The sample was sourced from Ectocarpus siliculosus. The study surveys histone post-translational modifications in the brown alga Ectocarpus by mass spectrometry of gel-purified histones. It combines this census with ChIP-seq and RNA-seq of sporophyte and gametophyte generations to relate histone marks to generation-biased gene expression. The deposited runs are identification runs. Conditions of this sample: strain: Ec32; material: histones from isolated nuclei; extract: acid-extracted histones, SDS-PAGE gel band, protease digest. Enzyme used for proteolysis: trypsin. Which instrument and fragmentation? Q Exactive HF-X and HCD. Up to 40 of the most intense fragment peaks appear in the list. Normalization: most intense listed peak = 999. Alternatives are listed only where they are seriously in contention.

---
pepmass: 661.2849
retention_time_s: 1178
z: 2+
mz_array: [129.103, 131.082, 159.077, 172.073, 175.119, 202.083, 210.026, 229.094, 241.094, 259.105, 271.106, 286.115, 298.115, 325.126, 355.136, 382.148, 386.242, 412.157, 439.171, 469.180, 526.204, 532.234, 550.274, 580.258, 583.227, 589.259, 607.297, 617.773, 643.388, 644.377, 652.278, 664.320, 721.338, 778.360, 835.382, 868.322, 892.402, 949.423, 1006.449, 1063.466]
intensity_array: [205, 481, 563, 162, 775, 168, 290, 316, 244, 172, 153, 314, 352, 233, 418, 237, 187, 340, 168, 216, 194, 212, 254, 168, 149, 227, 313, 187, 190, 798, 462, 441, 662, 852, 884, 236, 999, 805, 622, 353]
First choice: SGGGGGGGGGGGGGGGGFR
Conf.: 99%
PTMs: none
Calculated mass: 1320.5555 Da
Mass error: -0.2 ppm
Matched intensity: 73%
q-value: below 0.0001
Protein match: RRM domain-containing protein (Esi_0370_0009, D8LLT1)
Protein's organism: Ectocarpus siliculosus
Neutral mass: 1320.555 Da
Fragment matches: 175.119: y1, 550.274: y6, 607.297: y7, 664.320: y8, 721.338: y9, 778.360: y10, 835.382: y11, 892.402: y12, 949.423: y13, 1006.449: y14, 1063.466: y15, 532.234: y15^2+, 589.259: y17^2+, 617.773: y18^2+, 202.083: b3, 259.105: b4, 241.094: b4-18, 298.115: b5-18, 355.136: b6-18, 412.157: b7-18, 469.180: b8-18, 526.204: b9-18, 583.227: b10-18, 868.322: b15-18, 652.278: p-18^2+, 172.073: internal GGG, 229.094: internal GGGG